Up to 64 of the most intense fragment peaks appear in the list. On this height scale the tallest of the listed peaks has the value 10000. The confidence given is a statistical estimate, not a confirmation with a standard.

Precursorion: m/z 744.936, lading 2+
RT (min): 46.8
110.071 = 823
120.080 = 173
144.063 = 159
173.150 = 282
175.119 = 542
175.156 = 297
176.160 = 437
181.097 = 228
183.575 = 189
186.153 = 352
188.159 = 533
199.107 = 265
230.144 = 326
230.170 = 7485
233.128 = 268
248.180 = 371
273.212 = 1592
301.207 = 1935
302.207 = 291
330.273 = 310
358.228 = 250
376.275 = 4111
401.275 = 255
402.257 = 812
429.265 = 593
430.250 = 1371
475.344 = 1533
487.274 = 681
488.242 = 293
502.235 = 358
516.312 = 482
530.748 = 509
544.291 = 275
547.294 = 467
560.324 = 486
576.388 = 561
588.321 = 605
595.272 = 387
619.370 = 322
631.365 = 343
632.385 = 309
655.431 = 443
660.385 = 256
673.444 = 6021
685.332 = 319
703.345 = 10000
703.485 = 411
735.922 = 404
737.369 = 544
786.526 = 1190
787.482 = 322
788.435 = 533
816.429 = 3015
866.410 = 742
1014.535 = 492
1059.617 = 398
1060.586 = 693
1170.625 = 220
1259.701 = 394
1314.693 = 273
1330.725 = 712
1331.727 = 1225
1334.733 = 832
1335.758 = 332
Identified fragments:
y_1 +K[+229.1629]	376.28
y_2 +V	475.34
y_3 +T	576.39
y_4 +P	673.44
y_5 +I	786.53
y_8 +GTD	1059.62
b_1 +[+229.1629]-A	301.21
b_2 +E	430.25
b_3 +G	487.27
b_4 +T	588.32
b_5 +D	703.35
b_6 +I	816.43
b_8 +PT	1014.54
y_4-H2O	655.43
b_5-H2O	685.33
a_1	273.21
a_2	402.26
a_4	560.32
a_6	788.44
internal-PT-H2O	181.10
internal-PT	199.11
intact tag	230.17
Assignment: [+229.1629]-AEGTDIPTVK[+229.1629]
Estimated probability: 99%
Calculated monoisotopic mass: 1487.8601 Da
Bond coverage: 9 of 9
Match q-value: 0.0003
Order taken from the database: none

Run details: Organisms in this study: Homo sapiens and Mus musculus. Sample details: method: TMT isobaric labelling, high pH reversed-phase fractionation, nanoLC-MS/MS DDA; fraction: fraction 10. Proteolytic enzyme: trypsin. Precursors were fragmented using HCD.